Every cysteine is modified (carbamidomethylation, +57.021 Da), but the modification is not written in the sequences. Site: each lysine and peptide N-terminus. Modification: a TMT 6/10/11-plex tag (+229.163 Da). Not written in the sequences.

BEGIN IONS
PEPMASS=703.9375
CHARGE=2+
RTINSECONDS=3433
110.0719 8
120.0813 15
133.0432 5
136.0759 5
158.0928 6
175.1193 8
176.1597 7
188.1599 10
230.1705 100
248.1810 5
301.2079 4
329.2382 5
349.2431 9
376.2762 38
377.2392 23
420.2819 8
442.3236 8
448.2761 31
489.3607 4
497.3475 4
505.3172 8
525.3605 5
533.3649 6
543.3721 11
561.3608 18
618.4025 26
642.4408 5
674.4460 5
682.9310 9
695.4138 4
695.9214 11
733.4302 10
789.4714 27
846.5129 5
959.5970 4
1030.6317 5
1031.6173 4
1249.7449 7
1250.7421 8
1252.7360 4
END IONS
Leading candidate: FALLDLEK
Assignment confidence: 99%
Next best: none close
Protein match: Myomesin-3 (Myom3, A2ABU4); Residues: 561-568; Precursor neutral mass: 1405.860 Da
Assigned peaks:
- 120.0813: immonium F
- 230.1705: intact tag
- 349.2431: a1
- 376.2762: y1
- 377.2392: b1
- 420.2819: a2
- 448.2761: b2
- 505.3172: y2
- 533.3649: a3
- 561.3608: b3
- 618.4025: y3
- 674.4460: b4
- 733.4302: y4
- 789.4714: b5
- 846.5129: y5
- 959.5970: y6
- 1030.6317: y7

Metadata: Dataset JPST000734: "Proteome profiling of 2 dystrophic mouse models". The material is from Mus musculus. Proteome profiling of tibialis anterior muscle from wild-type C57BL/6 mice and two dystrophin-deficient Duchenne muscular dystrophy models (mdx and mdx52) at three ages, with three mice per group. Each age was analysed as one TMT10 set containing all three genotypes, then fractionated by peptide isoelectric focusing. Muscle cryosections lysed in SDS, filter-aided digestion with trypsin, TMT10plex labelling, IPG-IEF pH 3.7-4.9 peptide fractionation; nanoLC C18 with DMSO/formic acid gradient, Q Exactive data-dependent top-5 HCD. The digesting enzyme was trypsin. The instrument was Q Exactive, and the fragmentation method was HCD.